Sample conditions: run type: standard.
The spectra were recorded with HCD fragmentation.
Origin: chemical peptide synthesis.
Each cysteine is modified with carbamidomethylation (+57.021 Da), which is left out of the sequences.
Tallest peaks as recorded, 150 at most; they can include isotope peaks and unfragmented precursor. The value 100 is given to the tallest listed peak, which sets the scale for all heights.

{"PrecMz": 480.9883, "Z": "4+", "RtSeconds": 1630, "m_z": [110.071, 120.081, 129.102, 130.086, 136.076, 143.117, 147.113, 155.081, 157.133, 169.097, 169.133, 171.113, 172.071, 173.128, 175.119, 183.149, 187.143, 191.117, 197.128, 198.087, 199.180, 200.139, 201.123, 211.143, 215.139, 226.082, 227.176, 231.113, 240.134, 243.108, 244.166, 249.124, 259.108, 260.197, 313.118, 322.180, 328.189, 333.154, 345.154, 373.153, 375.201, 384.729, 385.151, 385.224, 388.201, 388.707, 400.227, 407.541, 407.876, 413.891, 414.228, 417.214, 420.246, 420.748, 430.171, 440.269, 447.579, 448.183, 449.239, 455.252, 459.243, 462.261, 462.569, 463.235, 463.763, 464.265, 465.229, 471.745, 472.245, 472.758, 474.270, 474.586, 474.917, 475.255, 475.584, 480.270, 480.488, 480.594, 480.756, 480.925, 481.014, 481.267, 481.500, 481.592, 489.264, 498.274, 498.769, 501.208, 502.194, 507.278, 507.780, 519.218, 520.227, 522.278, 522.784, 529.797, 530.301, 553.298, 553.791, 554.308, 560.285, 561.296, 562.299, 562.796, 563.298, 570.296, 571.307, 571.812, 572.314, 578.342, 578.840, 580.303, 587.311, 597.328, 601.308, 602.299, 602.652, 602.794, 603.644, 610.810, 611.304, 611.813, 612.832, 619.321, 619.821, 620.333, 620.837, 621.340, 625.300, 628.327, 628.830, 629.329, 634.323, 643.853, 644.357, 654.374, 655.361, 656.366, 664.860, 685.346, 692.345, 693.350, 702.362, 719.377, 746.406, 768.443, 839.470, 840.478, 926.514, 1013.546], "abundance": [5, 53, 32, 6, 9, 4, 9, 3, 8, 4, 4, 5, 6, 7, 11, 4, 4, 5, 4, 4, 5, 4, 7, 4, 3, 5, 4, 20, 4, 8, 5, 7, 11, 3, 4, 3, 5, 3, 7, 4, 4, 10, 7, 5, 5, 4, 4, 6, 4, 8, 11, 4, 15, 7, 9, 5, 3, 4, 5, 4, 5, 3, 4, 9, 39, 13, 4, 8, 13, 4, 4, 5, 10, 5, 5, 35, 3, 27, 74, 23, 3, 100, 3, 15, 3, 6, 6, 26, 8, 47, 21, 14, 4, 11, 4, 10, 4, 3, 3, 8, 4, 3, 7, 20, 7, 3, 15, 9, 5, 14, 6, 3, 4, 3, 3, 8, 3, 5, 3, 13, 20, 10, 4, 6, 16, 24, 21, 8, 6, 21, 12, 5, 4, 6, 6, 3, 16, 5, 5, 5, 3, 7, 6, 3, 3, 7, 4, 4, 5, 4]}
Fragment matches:
120.081  F immonium
507.278  y9^2
463.763  y8^2
501.208  b5-H2O
507.780  y9^2 M+1
628.327  y11^2
562.796  y10-NH3^2
619.821  y11-NH3^2
655.361  y5
571.307  y10^2
420.246  y7^2
519.218  b5
464.265  y8^2 M+1
628.830  y11^2 M+1
175.119  y1
259.108  b2-H2O
384.729  y6^2
571.812  y10^2 M+1
430.171  b4-H2O
243.108  NQ internal
502.194  b5-NH3
554.308  y4
693.350  y12-NH3^2
563.298  y10-NH3^2 M+1
249.124  a2
562.299  y10-H2O^2
768.443  y6
420.748  y7^2 M+1
498.769  y9-NH3^2
172.071  GN internal
619.321  y11-H2O^2
498.274  y9-H2O^2
440.269  y3
656.366  y5 M+1
328.189  y5^2
926.514  y8
572.314  y10^2 M+2
629.329  y11^2 M+2
110.071  H immonium
197.128  LT-H2O internal
448.183  b4
839.470  y7
455.252  y8-NH3^2
1013.546  y9
840.478  y7 M+1
187.143  LT-CO internal
215.139  LT internal
333.154  NAF internal
Sequence: EFGNAFNQSSALTNHKR - 99%
Precursor error: +0.1 ppm
Share of listed intensity explained: 38%
Bonds covered: 12 of 16
Residues whose order the peaks leave open: E1-N4, H15-K16